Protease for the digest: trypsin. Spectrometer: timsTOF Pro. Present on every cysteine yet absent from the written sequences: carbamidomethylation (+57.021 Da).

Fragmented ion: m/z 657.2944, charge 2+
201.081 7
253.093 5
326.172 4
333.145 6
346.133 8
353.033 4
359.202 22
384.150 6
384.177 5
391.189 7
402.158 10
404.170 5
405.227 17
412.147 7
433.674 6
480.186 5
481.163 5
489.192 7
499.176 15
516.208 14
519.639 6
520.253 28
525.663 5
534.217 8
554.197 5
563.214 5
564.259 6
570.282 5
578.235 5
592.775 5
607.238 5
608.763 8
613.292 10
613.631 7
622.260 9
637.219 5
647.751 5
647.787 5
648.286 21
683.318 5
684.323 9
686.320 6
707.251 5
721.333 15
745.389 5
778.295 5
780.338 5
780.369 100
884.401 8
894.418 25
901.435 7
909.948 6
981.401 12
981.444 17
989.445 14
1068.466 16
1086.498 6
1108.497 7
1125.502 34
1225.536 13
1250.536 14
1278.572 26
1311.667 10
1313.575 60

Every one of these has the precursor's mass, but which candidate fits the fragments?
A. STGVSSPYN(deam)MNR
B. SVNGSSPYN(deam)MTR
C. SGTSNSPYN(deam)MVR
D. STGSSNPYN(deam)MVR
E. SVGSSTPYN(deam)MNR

D
Matched ions (b and y): 2 for A, 0 for B, 8 for C, 10 for D and 0 for E.

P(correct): 99%
Identified fragments: 780.369 y6; 1313.575 prec; 1125.502 y10; 520.253 y4; 894.418 y7; 648.286 prec-H2O²⁺; 981.444 y8; 405.227 y3; 1068.466 y9; 516.208 b6-H2O; 402.158 b5-H2O; 534.217 b6; 346.133 internal GSSN; 333.145 b4; 683.318 y5